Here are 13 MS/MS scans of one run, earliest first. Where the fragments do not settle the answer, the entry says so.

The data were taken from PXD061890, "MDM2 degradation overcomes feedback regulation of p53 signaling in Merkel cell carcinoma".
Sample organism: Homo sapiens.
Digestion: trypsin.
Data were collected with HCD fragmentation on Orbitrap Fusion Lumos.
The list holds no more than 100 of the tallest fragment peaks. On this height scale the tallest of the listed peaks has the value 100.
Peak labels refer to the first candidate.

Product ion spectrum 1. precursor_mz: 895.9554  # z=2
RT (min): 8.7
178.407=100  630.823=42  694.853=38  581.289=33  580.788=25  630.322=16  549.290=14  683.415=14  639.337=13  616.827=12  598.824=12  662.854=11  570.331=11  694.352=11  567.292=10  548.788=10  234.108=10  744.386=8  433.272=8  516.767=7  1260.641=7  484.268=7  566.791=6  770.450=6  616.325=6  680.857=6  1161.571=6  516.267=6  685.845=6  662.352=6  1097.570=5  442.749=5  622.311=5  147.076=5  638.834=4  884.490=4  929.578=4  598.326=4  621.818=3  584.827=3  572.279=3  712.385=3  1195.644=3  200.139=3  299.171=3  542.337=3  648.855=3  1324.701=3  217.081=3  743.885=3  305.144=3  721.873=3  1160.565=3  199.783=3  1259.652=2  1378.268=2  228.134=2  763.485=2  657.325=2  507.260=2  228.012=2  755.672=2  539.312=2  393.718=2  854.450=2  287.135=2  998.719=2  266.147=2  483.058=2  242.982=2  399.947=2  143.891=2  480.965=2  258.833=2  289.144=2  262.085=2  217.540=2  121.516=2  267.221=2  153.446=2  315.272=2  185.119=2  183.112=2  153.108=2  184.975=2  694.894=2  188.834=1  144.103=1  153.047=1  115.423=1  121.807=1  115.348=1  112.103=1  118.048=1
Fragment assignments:
  581.29 b7++ isotope
  580.79 b7++
  630.32 b8++
  683.42 b3
  570.33 b2
  694.35 b9++
  234.11 y2
  433.27 b1
  770.45 b4
  516.27 b6++
  685.85 b9-NH3++
  147.08 y1
  884.49 b5
  572.28 b7-NH3++
  1195.64 b8-CH4SO
  299.17 internal QVA
  542.34 a2
  217.08 y2-NH3
  743.89 b10++
  305.14 y3
  1160.57 b7
  507.26 b6-H2O++
  287.14 y3-H2O
Top candidate: (tmtpro)-QHLSNM(ox)EVQVASQ
Confidence: very high
Precursor mass error: +0.5 ppm; Protein: Nucleoprotein TPR (TPR, P12270); Organism: Homo sapiens

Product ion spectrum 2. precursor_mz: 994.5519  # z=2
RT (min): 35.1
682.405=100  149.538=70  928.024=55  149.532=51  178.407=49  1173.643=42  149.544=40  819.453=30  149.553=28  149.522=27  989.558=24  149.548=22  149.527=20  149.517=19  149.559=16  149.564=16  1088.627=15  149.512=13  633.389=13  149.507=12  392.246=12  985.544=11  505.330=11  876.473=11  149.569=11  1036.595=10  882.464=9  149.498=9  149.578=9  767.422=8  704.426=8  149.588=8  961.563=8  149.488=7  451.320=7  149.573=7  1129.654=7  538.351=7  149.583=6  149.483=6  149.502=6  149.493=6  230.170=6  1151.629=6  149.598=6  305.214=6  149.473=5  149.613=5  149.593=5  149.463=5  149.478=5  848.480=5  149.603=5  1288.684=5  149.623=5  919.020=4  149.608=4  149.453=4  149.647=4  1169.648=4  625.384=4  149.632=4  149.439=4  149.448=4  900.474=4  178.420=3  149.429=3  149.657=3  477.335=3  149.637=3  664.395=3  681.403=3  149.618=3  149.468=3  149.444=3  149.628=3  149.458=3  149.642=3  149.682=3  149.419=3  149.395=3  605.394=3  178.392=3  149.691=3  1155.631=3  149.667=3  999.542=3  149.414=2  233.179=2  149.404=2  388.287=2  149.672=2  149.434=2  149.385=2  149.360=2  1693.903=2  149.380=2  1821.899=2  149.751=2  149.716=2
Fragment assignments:
  682.41 y4
  819.45 b5
  989.56 b7
  1088.63 b8
  633.39 b3
  392.25 b1
  985.54 precursor-H2O++
  505.33 b2
  876.47 b6
  882.46 y5-H2O
  704.43 b4
  961.56 a7
  451.32 y1
  538.35 y2
  1151.63 y8-H2O
  305.21 whole tag
  848.48 a6
  1288.68 b9-H2O
  1169.65 y8
  625.38 y3
  900.47 y5
  477.34 a2
  664.40 y4-H2O
  605.39 a3
  999.54 y6
Top candidate: (tmtpro)-SIQADGLVW(diox)GSSK(tmtpro)
Confidence: high
Precursor mass error: +1.1 ppm; Protein: Elongation factor 1-beta (EEF1B2, P24534); Organism: Homo sapiens

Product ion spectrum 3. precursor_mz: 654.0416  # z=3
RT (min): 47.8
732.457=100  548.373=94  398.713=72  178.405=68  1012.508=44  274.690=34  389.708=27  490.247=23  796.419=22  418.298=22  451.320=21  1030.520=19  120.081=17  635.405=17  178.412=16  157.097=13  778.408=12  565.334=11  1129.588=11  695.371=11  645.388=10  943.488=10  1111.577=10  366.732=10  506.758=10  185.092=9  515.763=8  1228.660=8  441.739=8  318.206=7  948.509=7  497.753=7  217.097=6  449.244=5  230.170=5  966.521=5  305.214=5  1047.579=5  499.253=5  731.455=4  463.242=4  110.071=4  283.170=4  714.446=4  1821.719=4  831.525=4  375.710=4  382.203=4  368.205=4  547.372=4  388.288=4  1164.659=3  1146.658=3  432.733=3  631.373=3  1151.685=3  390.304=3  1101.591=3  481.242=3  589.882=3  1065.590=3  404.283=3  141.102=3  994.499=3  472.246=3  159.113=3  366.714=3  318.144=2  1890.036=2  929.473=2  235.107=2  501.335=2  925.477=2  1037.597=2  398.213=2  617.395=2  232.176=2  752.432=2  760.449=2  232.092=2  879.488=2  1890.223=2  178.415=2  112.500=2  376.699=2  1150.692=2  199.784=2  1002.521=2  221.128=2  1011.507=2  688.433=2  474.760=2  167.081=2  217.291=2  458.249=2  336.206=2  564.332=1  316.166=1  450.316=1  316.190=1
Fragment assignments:
  732.46 y4
  548.37 y2
  1012.51 b6-H2O
  274.69 y2++
  796.42 b4
  418.30 b1
  451.32 y1
  1030.52 b6
  120.08 imm. F
  635.41 y3
  157.10 internal PS-CO
  778.41 b4-H2O
  1129.59 b7
  695.37 b3
  943.49 b5
  1111.58 b7-H2O
  366.73 y4++
  185.09 internal PS
  1228.66 b8
  318.21 y3++
  217.10 internal FS-H2O
  305.21 whole tag
  714.45 y4-H2O
  831.53 y5
  390.30 a1
  1101.59 a7
  235.11 internal FS
  925.48 b5-H2O
  617.40 y3-H2O
  1002.52 a6
  167.08 internal PS-H2O
Top candidate: (tmtpro)-IM(diox)NTFSVVPSPK(tmtpro)
Confidence: high
Precursor mass error: +1.7 ppm

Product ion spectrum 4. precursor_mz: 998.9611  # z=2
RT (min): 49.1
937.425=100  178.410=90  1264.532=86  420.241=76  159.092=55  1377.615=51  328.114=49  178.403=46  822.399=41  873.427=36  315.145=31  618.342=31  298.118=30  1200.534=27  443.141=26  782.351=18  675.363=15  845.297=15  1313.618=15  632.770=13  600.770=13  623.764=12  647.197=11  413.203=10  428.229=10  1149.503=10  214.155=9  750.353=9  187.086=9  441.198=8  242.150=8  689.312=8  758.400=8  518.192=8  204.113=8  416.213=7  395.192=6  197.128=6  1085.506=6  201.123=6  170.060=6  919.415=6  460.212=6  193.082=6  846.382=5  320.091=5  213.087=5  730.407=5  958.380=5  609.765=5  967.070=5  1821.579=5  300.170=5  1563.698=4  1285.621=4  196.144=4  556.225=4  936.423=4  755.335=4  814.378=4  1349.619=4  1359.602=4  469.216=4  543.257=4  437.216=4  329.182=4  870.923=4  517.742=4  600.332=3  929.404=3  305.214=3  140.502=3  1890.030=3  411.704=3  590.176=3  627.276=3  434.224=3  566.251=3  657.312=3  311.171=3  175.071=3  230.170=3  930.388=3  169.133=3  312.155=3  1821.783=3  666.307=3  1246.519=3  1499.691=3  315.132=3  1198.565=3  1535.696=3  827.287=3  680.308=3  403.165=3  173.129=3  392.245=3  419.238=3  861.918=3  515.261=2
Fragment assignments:
  937.43 b6
  1264.53 b9
  420.24 b1
  159.09 imm. W
  1377.62 b10
  328.11 internal DPD
  822.40 b5
  873.43 b6-CH4SO
  315.15 internal WQ
  618.34 b3
  1200.53 b9-CH4SO
  443.14 internal DPDD
  675.36 b4
  1313.62 b10-CH4SO
  428.23 internal IWQ
  1149.50 b8
  214.16 internal QL-CO
  441.20 internal PDDI
  242.15 internal QL
  758.40 b5-CH4SO
  518.19 internal PTGM(ox)D
  416.21 y4-H2O
  1085.51 b8-CH4SO
  201.12 internal LS
  919.42 b6-H2O
  193.08 y2
  320.09 internal GM(ox)D
  213.09 internal DP
  300.17 internal IW
  1563.70 b11
  755.34 internal PDDIWQ
  1349.62 a10
  1359.60 b10-H2O
  543.26 internal DIWQ
  329.18 internal QLS
  600.33 b3-H2O
  305.21 whole tag
  627.28 internal PDDIW
  434.22 y4
  311.17 internal QLS-H2O
  175.07 y2-H2O
  1246.52 b9-H2O
  1499.69 b11-CH4SO
  1535.70 a11
  403.17 internal PTGM(ox)
  173.13 internal LS-CO
  392.25 a1
  515.26 internal WQLS
Top candidate: (tmtpro)-DPTGM(ox)DPDDIWQLSS
Confidence: very high
Precursor mass error: +1.0 ppm; Protein: Signal peptidase complex subunit 2 (SPCS2, Q15005); Organism: Homo sapiens

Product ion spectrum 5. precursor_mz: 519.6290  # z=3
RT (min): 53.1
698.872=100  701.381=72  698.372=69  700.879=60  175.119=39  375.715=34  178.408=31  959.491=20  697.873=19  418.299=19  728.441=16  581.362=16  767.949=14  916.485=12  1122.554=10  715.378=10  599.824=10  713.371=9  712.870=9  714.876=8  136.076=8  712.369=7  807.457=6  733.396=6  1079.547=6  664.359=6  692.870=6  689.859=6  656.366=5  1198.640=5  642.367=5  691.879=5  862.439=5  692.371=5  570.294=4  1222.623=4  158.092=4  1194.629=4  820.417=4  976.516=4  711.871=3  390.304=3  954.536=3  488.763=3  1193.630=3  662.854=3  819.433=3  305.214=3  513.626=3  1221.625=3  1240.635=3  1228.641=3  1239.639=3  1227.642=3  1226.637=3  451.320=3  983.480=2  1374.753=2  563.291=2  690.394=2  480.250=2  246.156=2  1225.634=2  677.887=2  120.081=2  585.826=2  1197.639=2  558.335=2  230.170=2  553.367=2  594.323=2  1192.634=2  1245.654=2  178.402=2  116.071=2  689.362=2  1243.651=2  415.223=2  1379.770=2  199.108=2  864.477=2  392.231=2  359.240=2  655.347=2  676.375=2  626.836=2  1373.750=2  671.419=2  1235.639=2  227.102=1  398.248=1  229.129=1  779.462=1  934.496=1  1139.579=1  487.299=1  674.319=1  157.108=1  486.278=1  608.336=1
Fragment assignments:
  175.12 y1
  959.49 y9-NH3
  418.30 b1
  728.44 y7
  581.36 b2
  1122.55 y10-NH3
  136.08 imm. Y
  1198.64 b8
  862.44 y8-NH3
  570.29 y10++
  158.09 y1-NH3
  976.52 y9
  390.30 a1
  488.76 y9++
  305.21 whole tag
  513.63 precursor-H2O+++
  480.25 y9-NH3++
  246.16 y2
  558.34 y5
  553.37 a2
  359.24 y3
  671.42 y6
  229.13 y2-NH3
  1139.58 y10
  487.30 y4
  157.11 y1-H2O
Top candidate: (tmtpro)-LYPEGLAQLAR with a sodium ion in place of a proton (+21.982 Da) (unlocalised)
Confidence: high
Protein: V-type proton ATPase subunit d 1 (ATP6V0D1, P61421); Organism: Homo sapiens

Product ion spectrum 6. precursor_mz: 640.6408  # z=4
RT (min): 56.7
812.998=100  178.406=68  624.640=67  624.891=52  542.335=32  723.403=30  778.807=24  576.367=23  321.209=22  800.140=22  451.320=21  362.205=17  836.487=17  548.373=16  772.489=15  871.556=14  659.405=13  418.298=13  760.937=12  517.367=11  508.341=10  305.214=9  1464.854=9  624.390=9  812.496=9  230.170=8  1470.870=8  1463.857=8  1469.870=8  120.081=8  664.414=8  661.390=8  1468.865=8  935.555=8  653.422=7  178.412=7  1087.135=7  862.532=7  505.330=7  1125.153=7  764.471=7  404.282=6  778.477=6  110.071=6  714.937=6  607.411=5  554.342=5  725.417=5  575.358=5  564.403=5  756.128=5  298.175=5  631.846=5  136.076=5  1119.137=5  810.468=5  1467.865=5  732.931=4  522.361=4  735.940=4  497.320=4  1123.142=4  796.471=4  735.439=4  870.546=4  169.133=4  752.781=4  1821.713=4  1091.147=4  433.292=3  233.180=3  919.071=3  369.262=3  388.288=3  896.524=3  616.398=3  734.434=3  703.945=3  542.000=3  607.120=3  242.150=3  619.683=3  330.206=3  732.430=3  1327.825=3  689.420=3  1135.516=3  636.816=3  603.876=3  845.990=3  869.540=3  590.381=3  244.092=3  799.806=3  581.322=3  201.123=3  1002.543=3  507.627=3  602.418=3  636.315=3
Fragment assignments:
  813.00 y9++
  624.64 precursor-CH4SO++++
  624.89 precursor-CH4SO++++ isotope
  542.34 y9+++
  723.40 b4
  576.37 b3
  451.32 y1
  836.49 b5
  548.37 y2
  772.49 b5-CH4SO
  871.56 b6-CH4SO
  659.41 b4-CH4SO
  418.30 b1
  305.21 whole tag
  664.41 y6++
  935.56 b6
  862.53 y10++
  505.33 b2
  764.47 y8++
  714.94 y7++
  575.36 y10+++
  298.18 internal PVT
  919.07 y11++
  1327.83 y6
Top candidate: (tmtpro)-LSAM(ox)LVPVTPEVK(tmtpro)PK(tmtpro) with a sodium ion in place of a proton (+21.982 Da) (unlocalised)
Confidence: high
Protein: High mobility group nucleosome-binding domain-containing protein 5 (HMGN5, P82970); Organism: Homo sapiens

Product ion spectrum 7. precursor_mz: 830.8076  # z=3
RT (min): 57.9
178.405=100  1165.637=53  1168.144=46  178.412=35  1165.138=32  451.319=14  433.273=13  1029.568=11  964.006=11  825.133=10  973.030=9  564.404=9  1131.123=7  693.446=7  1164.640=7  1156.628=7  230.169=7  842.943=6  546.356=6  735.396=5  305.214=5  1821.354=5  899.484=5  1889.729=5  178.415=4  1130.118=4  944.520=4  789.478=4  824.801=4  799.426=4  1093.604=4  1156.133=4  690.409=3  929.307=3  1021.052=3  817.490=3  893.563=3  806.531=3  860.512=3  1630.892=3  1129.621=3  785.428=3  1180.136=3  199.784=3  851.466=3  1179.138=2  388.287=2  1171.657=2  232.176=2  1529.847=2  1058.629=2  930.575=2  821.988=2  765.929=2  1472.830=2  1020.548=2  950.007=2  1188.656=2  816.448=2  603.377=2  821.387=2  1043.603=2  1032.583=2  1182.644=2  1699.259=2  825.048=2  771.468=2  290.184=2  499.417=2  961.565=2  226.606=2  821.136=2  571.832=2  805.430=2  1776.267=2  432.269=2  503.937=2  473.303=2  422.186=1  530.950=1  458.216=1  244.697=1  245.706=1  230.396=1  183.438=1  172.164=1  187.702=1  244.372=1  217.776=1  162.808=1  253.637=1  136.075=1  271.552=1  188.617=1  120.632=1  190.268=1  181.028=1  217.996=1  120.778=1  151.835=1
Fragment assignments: -
Top candidate: unknown

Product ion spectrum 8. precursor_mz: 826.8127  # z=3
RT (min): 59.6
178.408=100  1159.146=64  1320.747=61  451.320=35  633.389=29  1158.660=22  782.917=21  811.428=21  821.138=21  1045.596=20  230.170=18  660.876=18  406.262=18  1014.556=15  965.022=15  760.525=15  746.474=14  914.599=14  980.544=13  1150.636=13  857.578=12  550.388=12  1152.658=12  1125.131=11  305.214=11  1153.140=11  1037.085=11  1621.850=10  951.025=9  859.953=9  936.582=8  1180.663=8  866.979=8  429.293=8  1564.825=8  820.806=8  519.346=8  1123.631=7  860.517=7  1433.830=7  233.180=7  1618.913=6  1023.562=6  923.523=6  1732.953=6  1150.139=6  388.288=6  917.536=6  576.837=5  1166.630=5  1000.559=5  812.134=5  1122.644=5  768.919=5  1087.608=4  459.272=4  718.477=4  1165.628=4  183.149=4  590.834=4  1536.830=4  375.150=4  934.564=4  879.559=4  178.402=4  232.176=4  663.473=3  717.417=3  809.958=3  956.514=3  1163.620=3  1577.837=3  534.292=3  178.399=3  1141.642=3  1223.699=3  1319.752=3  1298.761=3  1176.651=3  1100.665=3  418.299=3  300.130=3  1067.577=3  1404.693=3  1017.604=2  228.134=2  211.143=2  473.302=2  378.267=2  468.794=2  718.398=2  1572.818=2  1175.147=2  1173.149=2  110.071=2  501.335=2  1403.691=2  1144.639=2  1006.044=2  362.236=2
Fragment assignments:
  1320.75 y10
  451.32 y1
  633.39 b3
  821.14 precursor-NH3+++
  1045.60 b7
  660.88 y10++
  406.26 b1
  760.53 y4
  746.47 b4
  914.60 y6
  980.54 y16++
  857.58 y5
  550.39 y2
  305.21 whole tag
  1037.09 y17++
  1621.85 b13
  866.98 y14++
  429.29 y5++
  1564.83 b12
  820.81 precursor-H2O+++
  519.35 b2
  860.52 b5
  1433.83 y11
  1618.91 y13
  923.52 y15++
  1732.95 y14
  917.54 b6
  1122.64 y8
  718.48 a4
  183.15 internal IP-CO
  1536.83 a12
  663.47 y3
  717.42 y11++
  809.96 y13++
  1223.70 y9
  300.13 internal NGQ
  1017.60 a7
  228.13 internal LN
  211.14 internal IP
  378.27 a1
  501.34 b2-H2O
Top candidate: (tmtpro)-TLNINGQIPTGEGPPLVK(tmtpro), carrying a sodium ion in place of a proton (+21.982 Da) at an undetermined site
Confidence: high
Protein: Protein 4.1 (EPB41, P11171); Organism: Homo sapiens

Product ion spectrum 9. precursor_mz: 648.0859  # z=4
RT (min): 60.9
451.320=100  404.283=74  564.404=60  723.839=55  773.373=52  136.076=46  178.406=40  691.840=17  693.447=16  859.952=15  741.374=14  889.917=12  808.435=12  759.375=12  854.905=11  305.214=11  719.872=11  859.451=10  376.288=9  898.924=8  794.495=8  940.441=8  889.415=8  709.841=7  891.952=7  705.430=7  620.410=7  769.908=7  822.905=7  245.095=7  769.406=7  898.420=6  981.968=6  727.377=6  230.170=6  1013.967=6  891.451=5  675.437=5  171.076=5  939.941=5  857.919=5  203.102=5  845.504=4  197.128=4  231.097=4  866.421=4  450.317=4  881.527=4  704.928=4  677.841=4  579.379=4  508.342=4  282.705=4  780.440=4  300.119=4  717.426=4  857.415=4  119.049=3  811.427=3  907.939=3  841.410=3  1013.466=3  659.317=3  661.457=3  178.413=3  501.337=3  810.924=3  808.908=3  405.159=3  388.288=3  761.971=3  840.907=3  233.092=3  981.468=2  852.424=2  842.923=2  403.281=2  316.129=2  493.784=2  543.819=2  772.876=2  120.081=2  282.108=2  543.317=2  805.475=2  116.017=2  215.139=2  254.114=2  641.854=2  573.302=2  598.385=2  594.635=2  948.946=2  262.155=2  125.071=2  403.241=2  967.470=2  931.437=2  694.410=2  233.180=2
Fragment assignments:
  451.32 y1
  404.28 b1
  564.40 y2
  136.08 imm. Y
  693.45 y3
  859.95 y13-CH4SO++ isotope
  808.44 b4
  305.21 whole tag
  719.87 y10++
  859.45 y13-CH4SO++
  376.29 a1
  794.50 y4
  891.95 y13++ isotope
  620.41 a3
  769.91 y11++ isotope
  245.10 internal PM(ox)
  769.41 y11++
  891.45 y13++
  675.44 y3-H2O
  203.10 internal TE-CO
  231.10 internal TE
  881.53 y5
  282.71 y2++
  780.44 a4
  811.43 y12-CH4SO++ isotope
  501.34 b2
  810.92 y12-CH4SO++
  405.16 internal PFC(cam)
  842.92 y12++
  120.08 imm. F
Top candidate: (tmtpro)-VPFC(cam)PM(ox)VGSEVYSTEIK(tmtpro) plus a sodium ion in place of a proton (+21.982 Da), site not determined
Confidence: high
Protein: RuvB-like 1 (RUVBL1, Q9Y265); Organism: Homo sapiens

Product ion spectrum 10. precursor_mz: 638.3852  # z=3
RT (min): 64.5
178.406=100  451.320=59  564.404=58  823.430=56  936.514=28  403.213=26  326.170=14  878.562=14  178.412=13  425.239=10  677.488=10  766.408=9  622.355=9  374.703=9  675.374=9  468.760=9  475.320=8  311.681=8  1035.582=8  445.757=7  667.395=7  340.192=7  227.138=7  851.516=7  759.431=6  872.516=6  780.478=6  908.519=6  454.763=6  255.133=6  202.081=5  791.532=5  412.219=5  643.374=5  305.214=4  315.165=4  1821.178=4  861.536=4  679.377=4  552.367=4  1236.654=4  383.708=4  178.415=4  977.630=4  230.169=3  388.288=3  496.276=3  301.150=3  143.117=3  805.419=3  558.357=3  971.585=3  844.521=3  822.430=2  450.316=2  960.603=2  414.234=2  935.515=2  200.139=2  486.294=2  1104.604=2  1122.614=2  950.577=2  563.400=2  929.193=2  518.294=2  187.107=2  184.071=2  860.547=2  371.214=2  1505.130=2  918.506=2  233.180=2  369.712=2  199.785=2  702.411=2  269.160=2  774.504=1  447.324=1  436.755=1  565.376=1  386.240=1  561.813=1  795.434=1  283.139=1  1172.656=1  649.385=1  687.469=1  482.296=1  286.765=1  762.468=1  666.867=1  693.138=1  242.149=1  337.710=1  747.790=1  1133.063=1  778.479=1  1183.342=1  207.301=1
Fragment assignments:
  451.32 y1
  564.40 y2
  823.43 b6
  936.51 b7
  878.56 y5
  677.49 y3
  766.41 b5
  622.36 b3
  475.32 b2
  1035.58 b8
  759.43 b6-CH4SO
  872.52 b7-CH4SO
  908.52 a7
  202.08 internal SN
  791.53 y4
  305.21 whole tag
  315.17 internal SNL
  861.54 y5-NH3
  679.38 b4
  1236.65 b10
  977.63 y6
  301.15 internal VSN
  805.42 b6-H2O
  558.36 b3-CH4SO
  971.59 b8-CH4SO
  960.60 y6-NH3
  414.23 internal IVSN
  1104.60 b9-H2O
  1122.61 b9
  187.11 internal VS
  184.07 internal SN-H2O
  860.55 y5-H2O
  918.51 b7-H2O
  702.41 b5-CH4SO
  774.50 y4-NH3
  447.32 a2
  795.43 a6
  283.14 internal VSN-H2O
  1172.66 b10-CH4SO
Top candidate: (tmtpro)-GLM(ox)GSGIVSNLLK(tmtpro)
Confidence: very high
Precursor mass error: +1.3 ppm; Protein: Cytokine-like nuclear factor N-PAC (GLYR1, Q49A26); Organism: Homo sapiens

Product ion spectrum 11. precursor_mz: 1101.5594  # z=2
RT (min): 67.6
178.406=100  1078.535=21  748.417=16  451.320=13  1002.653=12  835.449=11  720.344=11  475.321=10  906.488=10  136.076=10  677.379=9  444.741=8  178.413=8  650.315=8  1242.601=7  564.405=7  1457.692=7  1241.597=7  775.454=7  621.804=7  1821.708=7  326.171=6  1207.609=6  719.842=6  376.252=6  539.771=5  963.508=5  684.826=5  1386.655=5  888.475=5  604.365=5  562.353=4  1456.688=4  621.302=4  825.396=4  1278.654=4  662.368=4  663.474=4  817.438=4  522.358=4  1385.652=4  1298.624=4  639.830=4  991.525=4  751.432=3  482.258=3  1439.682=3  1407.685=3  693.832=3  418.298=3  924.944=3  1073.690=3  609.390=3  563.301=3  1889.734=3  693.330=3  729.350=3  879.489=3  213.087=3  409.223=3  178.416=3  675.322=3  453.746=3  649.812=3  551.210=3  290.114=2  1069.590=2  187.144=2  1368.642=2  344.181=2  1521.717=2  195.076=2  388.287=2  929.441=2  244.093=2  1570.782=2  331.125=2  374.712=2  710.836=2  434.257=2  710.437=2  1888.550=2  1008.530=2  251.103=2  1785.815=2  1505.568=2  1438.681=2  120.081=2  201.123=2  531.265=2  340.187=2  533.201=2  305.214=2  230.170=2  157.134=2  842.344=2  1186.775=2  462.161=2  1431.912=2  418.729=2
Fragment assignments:
  1078.54 b9
  748.42 b5
  835.45 b6
  475.32 b2
  906.49 b7
  136.08 imm. Y
  677.38 b4
  1242.60 b10 isotope
  1457.69 b13 isotope
  1241.60 b10
  326.17 internal IET-H2O
  376.25 b1
  963.51 b8
  1386.66 b12 isotope
  888.48 b7-H2O
  562.35 b3
  1456.69 b13
  817.44 b6-H2O
  1385.65 b12
  1298.62 b11
  1439.68 b13-H2O isotope
  344.18 internal IET
  244.09 internal AGD
  331.13 internal SAGD
  1438.68 b13-H2O
  305.21 whole tag
Top candidate: (tmtpro)-AVSDASAGDYGSAIETLVTA
Confidence: very high
Precursor mass error: +0.8 ppm; Protein: Cleavage and polyadenylation specificity factor subunit 6 (CPSF6, Q16630); Organism: Homo sapiens

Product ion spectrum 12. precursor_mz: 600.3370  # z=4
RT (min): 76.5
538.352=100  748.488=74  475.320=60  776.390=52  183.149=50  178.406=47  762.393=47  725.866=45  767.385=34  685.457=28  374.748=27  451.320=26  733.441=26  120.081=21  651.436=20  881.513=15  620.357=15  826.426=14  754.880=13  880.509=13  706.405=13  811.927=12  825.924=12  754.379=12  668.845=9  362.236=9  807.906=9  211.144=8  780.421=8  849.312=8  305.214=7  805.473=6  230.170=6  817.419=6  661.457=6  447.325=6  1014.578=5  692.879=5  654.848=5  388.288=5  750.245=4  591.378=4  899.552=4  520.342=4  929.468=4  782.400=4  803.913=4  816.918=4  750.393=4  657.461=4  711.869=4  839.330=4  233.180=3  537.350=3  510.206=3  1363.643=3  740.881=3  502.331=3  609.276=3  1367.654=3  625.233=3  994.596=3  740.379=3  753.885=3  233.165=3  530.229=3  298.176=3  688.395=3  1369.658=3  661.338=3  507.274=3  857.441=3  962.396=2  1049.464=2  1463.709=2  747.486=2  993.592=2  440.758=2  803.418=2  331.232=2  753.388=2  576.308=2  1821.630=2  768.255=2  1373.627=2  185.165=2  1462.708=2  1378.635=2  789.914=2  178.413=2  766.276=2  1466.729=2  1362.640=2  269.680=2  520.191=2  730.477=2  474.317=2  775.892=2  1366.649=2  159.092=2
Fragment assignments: -
Top candidate: unassigned

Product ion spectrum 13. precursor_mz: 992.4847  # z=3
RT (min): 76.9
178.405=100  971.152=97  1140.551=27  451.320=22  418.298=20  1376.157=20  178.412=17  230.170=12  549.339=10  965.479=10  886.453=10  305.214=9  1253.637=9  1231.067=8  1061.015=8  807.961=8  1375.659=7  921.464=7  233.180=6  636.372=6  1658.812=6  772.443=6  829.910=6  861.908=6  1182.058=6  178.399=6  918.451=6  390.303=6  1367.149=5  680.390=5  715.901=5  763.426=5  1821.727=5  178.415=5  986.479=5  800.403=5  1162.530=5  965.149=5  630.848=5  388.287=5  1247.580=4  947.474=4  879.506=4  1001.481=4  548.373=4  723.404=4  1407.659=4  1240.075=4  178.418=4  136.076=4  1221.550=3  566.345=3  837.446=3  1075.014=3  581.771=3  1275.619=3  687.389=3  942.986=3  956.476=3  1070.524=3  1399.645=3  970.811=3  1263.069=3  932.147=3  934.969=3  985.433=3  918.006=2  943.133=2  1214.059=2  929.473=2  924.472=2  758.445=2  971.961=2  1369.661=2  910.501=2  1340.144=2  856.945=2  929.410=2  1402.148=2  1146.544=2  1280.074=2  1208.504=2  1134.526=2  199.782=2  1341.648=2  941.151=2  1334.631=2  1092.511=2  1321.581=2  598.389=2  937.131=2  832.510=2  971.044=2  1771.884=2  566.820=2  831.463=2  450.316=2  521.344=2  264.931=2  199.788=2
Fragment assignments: -
Top candidate: unknown